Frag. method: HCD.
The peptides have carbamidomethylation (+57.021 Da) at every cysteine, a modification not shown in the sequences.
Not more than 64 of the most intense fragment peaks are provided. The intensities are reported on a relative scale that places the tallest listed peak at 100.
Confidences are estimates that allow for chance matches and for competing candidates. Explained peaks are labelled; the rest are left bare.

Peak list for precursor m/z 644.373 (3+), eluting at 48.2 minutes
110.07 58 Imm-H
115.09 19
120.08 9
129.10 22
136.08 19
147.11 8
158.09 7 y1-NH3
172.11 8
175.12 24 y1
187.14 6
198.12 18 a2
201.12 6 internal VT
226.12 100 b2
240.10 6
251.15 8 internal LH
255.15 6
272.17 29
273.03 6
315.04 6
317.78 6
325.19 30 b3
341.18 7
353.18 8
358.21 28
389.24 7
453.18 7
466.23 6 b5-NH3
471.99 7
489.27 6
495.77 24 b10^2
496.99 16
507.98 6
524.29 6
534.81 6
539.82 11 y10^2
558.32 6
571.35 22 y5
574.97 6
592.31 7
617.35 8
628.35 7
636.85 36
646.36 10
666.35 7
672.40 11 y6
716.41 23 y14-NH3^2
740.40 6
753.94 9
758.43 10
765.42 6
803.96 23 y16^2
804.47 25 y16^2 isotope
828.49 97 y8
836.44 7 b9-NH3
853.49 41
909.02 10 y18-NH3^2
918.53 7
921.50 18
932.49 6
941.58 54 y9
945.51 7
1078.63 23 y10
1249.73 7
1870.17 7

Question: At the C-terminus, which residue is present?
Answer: That is arginine (R).

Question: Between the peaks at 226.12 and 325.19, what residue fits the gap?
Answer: The interval measures 99.07 and matches valine (V), residue mass 99.07.

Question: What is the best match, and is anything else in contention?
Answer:
1. PQVTGTVGLHLGVTPSVIR (99%)